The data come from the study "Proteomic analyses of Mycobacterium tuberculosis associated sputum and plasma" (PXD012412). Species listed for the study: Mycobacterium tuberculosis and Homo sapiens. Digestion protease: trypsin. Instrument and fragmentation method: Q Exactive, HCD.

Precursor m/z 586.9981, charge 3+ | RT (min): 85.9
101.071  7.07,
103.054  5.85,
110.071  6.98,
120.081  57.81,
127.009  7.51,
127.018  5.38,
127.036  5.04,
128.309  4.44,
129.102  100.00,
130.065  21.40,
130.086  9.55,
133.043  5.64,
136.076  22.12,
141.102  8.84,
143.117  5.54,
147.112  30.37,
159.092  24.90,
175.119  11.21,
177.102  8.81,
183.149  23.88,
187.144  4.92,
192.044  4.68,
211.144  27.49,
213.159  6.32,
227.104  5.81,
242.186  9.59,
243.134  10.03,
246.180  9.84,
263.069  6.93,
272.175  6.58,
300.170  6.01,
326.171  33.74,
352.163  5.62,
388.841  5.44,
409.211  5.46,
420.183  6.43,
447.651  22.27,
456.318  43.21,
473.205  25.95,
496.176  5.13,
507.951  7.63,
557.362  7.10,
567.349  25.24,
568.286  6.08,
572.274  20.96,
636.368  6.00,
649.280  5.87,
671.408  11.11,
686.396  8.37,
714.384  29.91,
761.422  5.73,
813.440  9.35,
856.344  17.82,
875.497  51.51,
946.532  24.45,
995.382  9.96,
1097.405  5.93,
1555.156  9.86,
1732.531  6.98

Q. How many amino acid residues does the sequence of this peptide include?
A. Its length is 16 residues.

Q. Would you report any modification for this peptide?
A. Yes. The peptide carries the following: oxidation on M6.

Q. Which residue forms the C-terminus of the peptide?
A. Lysine (K).

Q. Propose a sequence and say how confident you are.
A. KIPLDM(ox)VAGFNTPLVK (prob. 99%)

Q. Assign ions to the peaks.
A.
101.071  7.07 ?,
103.054  5.85 ?,
110.071  6.98 ?,
120.081  57.81 immonium F,
127.009  7.51 ?,
127.018  5.38 ?,
127.036  5.04 ?,
128.309  4.44 ?,
129.102  100.00 y1-H2O,
130.065  21.40 ?,
130.086  9.55 y1-NH3,
133.043  5.64 ?,
136.076  22.12 ?,
141.102  8.84 ?,
143.117  5.54 ?,
147.112  30.37 y1,
159.092  24.90 ?,
175.119  11.21 ?,
177.102  8.81 ?,
183.149  23.88 ?,
187.144  4.92 ?,
192.044  4.68 ?,
211.144  27.49 ?,
213.159  6.32 ?,
227.104  5.81 ?,
242.186  9.59 b2,
243.134  10.03 ?,
246.180  9.84 y2,
263.069  6.93 ?,
272.175  6.58 ?,
300.170  6.01 ?,
326.171  33.74 PLD internal,
352.163  5.62 ?,
388.841  5.44 ?,
409.211  5.46 ?,
420.183  6.43 ?,
447.651  22.27 ?,
456.318  43.21 y4,
473.205  25.95 PLDM(ox) internal,
496.176  5.13 ?,
507.951  7.63 ?,
557.362  7.10 y5,
567.349  25.24 b5,
568.286  6.08 ?,
572.274  20.96 PLDM(ox)V internal,
636.368  6.00 ?,
649.280  5.87 ?,
671.408  11.11 y6,
686.396  8.37 ?,
714.384  29.91 b6,
761.422  5.73 ?,
813.440  9.35 ?,
856.344  17.82 ?,
875.497  51.51 y8,
946.532  24.45 y9,
995.382  9.96 ?,
1097.405  5.93 ?,
1555.156  9.86 ?,
1732.531  6.98 ?

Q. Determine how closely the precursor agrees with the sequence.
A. The deviation from the calculated m/z of 586.9989 is -1.4 ppm.